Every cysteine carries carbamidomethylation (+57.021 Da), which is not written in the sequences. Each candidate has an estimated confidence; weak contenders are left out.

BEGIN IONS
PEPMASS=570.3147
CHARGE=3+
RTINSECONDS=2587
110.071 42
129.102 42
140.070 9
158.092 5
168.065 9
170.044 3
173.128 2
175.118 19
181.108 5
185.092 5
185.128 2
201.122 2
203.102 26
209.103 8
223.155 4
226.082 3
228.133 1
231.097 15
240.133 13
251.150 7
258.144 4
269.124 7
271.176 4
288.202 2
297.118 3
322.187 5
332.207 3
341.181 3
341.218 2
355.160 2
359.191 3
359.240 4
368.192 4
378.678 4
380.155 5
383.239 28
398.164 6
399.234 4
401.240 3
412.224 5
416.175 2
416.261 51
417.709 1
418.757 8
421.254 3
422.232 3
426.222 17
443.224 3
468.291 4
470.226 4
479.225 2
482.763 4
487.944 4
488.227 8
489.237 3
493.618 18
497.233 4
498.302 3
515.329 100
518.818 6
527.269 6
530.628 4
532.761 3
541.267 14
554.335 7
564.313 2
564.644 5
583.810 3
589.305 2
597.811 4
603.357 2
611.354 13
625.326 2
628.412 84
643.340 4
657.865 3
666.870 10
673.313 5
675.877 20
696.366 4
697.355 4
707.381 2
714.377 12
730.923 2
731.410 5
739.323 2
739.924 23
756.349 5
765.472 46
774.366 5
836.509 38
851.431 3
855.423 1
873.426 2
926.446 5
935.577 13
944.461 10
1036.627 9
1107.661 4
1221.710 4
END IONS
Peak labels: 175.118 y1; 288.202 y2; 359.240 y3; 416.261 y4; 515.329 y5; 628.412 y6; 765.472 y7; 383.239 y7++; 836.509 y8; 418.757 y8++; 935.577 y9; 468.291 y9++; 1036.627 y10; 518.818 y10++; 1107.661 y11; 554.335 y11++; 1221.710 y12; 611.354 y12++; 675.877 y13++; 739.924 y14++; 493.618 y14+++; 231.097 b2; 359.191 b3; 673.313 b6; 774.366 b7; 873.426 b8; 944.461 b9; 541.267 b10++; 597.811 b11++; 158.092 y1-NH3; 271.176 y2-NH3; 399.234 y4-NH3; 498.302 y5-NH3; 666.870 y13-H2O++; 730.923 y14-H2O++; 731.410 y14-NH3++; 341.181 b3-H2O; 470.226 b4-H2O; 756.349 b7-H2O; 378.678 b7-H2O++; 855.423 b8-H2O; 203.102 a2; 564.313 prec-H2O+++; 564.644 prec-NH3+++; 173.128 int. TV-CO; 181.108 int. AH-CO; 185.128 int. AL; 201.122 int. TV; 209.103 int. AH; 223.155 int. HL-CO; 228.133 int. VGA; 240.133 int. EK-H2O; 251.150 int. HL; 258.144 int. EK; 322.187 int. AHL; 341.218 int. LVGA; 416.175 int. ENAT; 421.254 int. VAHL; 443.224 int. KENA; 110.071 immonium H
ID: TEKENATVAHLVGALR
Chance of being right: 99%
Molecular formula: C73H125N23O24
Precursor mass error: -2.6 ppm
Bonds covered: 14 of 15
Organism: Homo sapiens
Measured neutral mass: 1707.922 Da
Order taken from the database: T1-E2

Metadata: Sample origin: Homo sapiens. Ion dissociation was performed by HCD.